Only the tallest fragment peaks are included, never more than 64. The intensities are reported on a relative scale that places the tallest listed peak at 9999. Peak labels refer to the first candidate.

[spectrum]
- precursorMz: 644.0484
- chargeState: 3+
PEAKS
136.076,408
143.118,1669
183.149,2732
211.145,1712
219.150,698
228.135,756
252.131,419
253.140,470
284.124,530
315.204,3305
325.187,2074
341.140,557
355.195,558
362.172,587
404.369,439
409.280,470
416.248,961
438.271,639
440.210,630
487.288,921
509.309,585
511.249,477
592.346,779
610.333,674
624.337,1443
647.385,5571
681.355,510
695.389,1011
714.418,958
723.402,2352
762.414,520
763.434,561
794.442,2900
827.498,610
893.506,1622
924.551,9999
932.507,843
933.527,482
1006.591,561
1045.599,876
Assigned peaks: [(315.204, "y3"), (416.248, "y4"), (487.288, "y5"), (714.418, "y7"), (827.498, "y8"), (924.551, "y9"), (228.135, "b3"), (325.187, "b4"), (440.210, "b5"), (511.249, "b6"), (723.402, "b8"), (794.442, "b9"), (893.506, "b10"), (1006.591, "b11"), (143.118, "a2"), (183.149, "internal LP-CO"), (211.145, "internal LP"), (284.124, "internal PDA"), (438.271, "internal LPLN"), (509.309, "internal PLNLA")]
Proposed sequence: AVGPDAVLAVLPLNLATPAK, near certain
Modifications: none
Molecular formula: C89H152N22O25
Calculated monoisotopic mass: 1929.1299 Da
Mass error: -3.4 ppm
Explained intensity: 67%
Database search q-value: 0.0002
Neutral mass: 1929.123 Da
Residues whose order the peaks leave open: A1-G3, V7-L8, N14-L15, P18-K20

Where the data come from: The biological material was derived from Verticillium dahliae JR2. Conditions of this sample: strain: JR2; material: mycelium; medium: potato dextrose medium; time: 72 h growth; extract: GFP-Trap affinity pull-down. The proteins underwent trypsin digestion. Analysis was carried out on Q Exactive HF. Multiply charged fragments may be listed at their singly charged m/z, since the data were charge-deconvoluted.